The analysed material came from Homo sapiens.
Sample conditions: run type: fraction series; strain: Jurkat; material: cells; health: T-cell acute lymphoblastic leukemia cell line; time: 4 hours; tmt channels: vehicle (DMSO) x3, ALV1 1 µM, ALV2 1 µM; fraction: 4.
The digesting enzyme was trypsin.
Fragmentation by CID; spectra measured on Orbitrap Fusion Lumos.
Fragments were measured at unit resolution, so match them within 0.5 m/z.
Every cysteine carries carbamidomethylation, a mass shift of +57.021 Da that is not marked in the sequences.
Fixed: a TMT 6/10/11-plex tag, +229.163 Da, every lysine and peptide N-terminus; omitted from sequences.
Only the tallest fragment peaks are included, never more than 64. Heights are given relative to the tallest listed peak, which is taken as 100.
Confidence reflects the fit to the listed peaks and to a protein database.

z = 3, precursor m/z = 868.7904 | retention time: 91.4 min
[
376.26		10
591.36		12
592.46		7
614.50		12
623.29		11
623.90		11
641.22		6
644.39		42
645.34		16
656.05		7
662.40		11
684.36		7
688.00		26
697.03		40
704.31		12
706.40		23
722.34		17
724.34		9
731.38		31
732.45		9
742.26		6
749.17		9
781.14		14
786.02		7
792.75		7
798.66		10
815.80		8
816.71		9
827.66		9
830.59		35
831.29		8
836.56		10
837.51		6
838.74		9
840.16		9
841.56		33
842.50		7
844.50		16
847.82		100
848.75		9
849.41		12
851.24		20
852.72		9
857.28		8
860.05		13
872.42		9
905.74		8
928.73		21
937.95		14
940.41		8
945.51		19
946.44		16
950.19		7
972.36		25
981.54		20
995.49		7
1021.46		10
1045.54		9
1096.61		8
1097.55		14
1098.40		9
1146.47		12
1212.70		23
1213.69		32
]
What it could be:
* YIAEPSMHSM(+15.99)PAVTLSPNGK - 0.98
PTMs: oxidation on M10
Molecular formula: C109[13C]8H188N26[15N]2O34S2
Calculated monoisotopic mass: 2603.3493 Da
Error: +0.0 ppm
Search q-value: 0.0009
Protein: Pre-mRNA-processing factor 17 (CDC40, O60508)
Taxon: Homo sapiens
Neutral mass: 2603.349 Da
Fragment assignments: 644.39 y4, 697.03 b10^2, 830.59 b13^2, 731.38 y5, 688.00 b10-H2O^2, 706.40 b4, 1212.70 y10, 945.51 y7, 645.34 y4 13C, 844.50 y6, 1097.55 y19-H2O^2 or y9-H2O, 937.95 b15^2, 781.14 b12^2, 623.29 b9^2, 376.26 y1, 1021.46 b7, 732.45 y5 13C, 724.34 y12^2, 792.75 y13^2, 950.19 y16^2